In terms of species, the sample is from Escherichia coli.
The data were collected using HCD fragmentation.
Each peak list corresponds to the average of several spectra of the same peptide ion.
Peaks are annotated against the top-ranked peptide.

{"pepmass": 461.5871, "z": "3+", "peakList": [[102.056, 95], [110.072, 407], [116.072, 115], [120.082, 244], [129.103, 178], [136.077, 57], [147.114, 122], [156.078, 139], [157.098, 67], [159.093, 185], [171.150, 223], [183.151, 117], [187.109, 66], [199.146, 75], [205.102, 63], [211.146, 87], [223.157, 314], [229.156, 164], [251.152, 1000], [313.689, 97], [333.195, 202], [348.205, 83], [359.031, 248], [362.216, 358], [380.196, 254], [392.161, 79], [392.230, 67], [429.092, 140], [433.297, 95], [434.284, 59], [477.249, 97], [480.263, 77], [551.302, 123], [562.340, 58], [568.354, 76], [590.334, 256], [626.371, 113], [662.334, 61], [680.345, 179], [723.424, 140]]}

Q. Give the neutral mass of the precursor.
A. By the relation M = (m/z − 1.00728) × 3, M is 1381.739 Da.

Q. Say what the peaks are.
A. y1 at 147.11 | y2 at 333.20 | y3 at 480.26 | y4 at 551.30 | y5 at 680.35 | b2 at 251.15 | b3 at 380.20 | b4 at 477.25 | b5 at 590.33 | y1-H2O at 129.10 | y5-H2O at 662.33 | a2 at 223.16 | a5 at 562.34 | int(PL-CO) at 183.15 | int(PL) at 211.15 | imm. E at 102.06 | imm. H at 110.07 | imm. F at 120.08 | imm. W at 159.09

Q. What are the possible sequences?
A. {"LHEPLIEAFWK": "99%"}

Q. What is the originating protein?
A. HTH-type transcriptional regulator IlvY (ilvY, P05827), residues 281 to 291.

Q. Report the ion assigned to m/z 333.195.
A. m/z 333.195, ion y2, the last 2 residues (WK), charge 1+.

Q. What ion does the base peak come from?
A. m/z 251.152 is identified as b2, representing the first 2 residues (LH), charge 1+.